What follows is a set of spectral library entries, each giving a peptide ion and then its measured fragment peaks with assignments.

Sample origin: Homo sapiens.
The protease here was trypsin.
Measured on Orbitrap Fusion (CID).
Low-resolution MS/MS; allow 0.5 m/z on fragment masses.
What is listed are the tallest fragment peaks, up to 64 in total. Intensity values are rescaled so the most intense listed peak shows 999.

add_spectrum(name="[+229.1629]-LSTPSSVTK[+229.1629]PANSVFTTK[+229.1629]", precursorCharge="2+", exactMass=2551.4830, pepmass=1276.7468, mz=np.array([430.34, 477.32, 513.45, 531.50, 578.35, 715.53, 725.45, 772.31, 802.56, 829.58, 873.47, 875.88, 883.52, 901.54, 911.52, 974.09, 988.08, 1002.75, 1010.98, 1011.66, 1017.51, 1025.71, 1038.70, 1061.98, 1080.29, 1096.57, 1105.55, 1162.03, 1175.82, 1176.95, 1189.02, 1192.56, 1193.69, 1194.73, 1197.96, 1199.10, 1215.51, 1219.92, 1236.37, 1244.93, 1245.79, 1252.83, 1253.72, 1254.70, 1255.55, 1258.86, 1261.80, 1267.91, 1287.81, 1315.88, 1331.91, 1341.87, 1342.86, 1358.90, 1359.90, 1360.80, 1528.00, 1550.91, 1642.11, 1651.98, 1729.25, 1828.07, 1838.22, 1975.16]), intensity=np.array([38, 56, 28, 86, 104, 30, 94, 28, 63, 41, 34, 31, 34, 76, 99, 47, 81, 116, 40, 300, 46, 43, 32, 86, 47, 72, 171, 33, 34, 28, 53, 52, 999, 133, 148, 68, 30, 32, 28, 61, 49, 36, 45, 253, 46, 88, 39, 88, 28, 54, 61, 130, 43, 65, 512, 121, 35, 106, 59, 147, 29, 83, 42, 67]), label=["b2", "y2", "b3-18", "b3", "y3", "b5", "y4", "", "b6", "", "a7", "", "b7-18", "b7", "y6", "", "b15^2", "y15-18^2 or b8", "", "y15^2", "", "y7", "", "y16^2", "", "y8", "y17^2", "", "", "", "", "", "y9", "y9+i", "", "", "", "", "", "", "", "", "", "", "", "", "", "precursor-18^2", "", "", "a9", "b9-18", "", "", "b9", "b9+i", "b11", "y10", "b12", "y11", "", "b14", "y13", "b15"])
Match probability: 0.99